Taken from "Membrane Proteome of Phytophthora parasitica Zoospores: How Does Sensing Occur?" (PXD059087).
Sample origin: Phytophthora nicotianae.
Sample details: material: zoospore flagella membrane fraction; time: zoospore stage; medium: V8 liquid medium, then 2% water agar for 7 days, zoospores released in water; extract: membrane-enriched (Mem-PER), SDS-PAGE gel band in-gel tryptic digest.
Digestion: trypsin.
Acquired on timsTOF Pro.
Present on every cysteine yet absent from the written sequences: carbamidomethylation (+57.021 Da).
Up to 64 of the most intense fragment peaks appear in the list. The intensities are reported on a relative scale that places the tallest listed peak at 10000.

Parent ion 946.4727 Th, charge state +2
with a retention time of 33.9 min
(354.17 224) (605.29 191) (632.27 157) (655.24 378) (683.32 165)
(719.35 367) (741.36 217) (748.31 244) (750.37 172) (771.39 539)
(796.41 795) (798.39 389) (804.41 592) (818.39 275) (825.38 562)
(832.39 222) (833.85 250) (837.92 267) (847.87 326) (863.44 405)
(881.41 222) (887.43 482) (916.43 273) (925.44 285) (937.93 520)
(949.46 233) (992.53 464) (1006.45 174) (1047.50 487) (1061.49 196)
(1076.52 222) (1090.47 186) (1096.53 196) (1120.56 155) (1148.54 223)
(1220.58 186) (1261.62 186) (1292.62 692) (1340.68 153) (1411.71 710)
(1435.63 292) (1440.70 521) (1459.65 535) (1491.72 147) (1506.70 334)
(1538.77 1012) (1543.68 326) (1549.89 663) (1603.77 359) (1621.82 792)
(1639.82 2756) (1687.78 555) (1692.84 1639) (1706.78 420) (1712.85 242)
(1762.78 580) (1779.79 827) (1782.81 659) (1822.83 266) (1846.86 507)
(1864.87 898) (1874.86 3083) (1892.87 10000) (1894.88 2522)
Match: AIVHDM(+15.99)LPVGADGFVTAY 75%
Neutral mass: 1890.931 Da
Peaks accounted for: 1639.82 (b16); 1692.84 (b17-H2O); 1538.77 (b15); 796.41 (b7); 1621.82 (b16-H2O); 1292.62 (b13); 825.38 (y8-H2O); 992.53 (b9); 354.17 (y3); 1096.53 (y11); 683.32 (b6); 1120.56 (b11)